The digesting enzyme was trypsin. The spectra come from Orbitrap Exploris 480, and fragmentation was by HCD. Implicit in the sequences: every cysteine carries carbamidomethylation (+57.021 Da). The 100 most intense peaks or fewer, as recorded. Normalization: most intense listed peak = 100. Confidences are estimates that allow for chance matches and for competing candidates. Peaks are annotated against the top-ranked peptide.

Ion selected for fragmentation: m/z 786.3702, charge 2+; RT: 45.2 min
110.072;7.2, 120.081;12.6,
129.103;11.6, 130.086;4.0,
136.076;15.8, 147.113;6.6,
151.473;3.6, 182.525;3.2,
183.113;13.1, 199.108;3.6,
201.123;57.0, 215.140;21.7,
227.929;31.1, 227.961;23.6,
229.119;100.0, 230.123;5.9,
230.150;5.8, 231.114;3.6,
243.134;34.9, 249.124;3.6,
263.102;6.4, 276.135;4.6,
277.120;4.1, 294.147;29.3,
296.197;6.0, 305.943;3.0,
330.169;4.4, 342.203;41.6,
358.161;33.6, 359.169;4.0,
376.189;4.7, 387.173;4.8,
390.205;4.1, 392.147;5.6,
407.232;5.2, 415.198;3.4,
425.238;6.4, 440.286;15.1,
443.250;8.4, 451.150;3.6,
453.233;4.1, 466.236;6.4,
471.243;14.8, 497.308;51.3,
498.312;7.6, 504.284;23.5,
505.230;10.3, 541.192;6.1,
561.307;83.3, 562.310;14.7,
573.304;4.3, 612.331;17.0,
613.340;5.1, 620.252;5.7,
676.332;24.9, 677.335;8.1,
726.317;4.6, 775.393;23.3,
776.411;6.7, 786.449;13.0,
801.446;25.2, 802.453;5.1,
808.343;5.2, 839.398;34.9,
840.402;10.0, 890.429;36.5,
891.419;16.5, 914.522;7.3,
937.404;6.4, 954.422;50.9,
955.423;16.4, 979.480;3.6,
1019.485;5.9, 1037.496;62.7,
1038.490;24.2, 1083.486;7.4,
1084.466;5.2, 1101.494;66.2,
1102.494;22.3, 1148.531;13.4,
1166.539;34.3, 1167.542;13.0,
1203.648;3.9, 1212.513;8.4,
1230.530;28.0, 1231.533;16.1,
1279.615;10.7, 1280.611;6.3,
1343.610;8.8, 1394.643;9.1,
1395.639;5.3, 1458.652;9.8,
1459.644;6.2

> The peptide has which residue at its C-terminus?
K (lysine).

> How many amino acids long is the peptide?
The peptide has 13 residues.

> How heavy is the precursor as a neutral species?
1570.726 Da = 2 × (m/z − 1.00728).

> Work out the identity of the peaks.
147.113: y1 +K; 294.147: y2 +M[+15.9949]; 407.232: y3 +L; 504.284: y4 +P; 561.307: y5 +G; 676.332: y6 +D; 839.398: y7 +Y; 954.422: y8 +D; 1101.494: y9 +F; 1230.530: y10 +E; 1343.610: y11 +L; 1458.652: y12 +D; 229.119: b2 +ID; 342.203: b3 +L; 471.243: b4 +E; 129.103: y1-18; 130.086: y1-17; 230.150: y2-64; 276.135: y2-18; 277.120: y2-17; 390.205: y3-17; 440.286: y4-64; 497.308: y5-64; 612.331: y6-64; 775.393: y7-64; 890.429: y8-64; 937.404: y8-17; 1037.496: y9-64; 1083.486: y9-18; 1084.466: y9-17; 1166.539: y10-64; 1212.513: y10-18; 1279.615: y11-64; 1394.643: y12-64; 453.233: b4-18; 201.123: a2; 443.250: a4; 215.140: internal-LE-28; 243.134: internal-LE; 263.102: internal-FD; 358.161: internal-DLE; 392.147: internal-EFD; 415.198: internal-GPLM[+15.9949]; 505.230: internal-DLEF; 541.192: internal-FDYD; 120.081: imm. F; 136.076: imm. Y; 230.123: b2 iso1; 498.312: y5-64 iso1; 562.310: y5 iso1; 613.340: y6-64 iso1; 677.335: y6 iso1; 840.402: y7 iso1; 955.423: y8 iso1; 1038.490: y9-64 iso1; 1102.494: y9 iso1; 1167.542: y10-64 iso1; 1231.533: y10 iso1; 1280.611: y11-64 iso1; 1395.639: y12-64 iso1; 1459.644: y12 iso1

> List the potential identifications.
* IDLEFDYDGPLM[+15.9949]K: 99%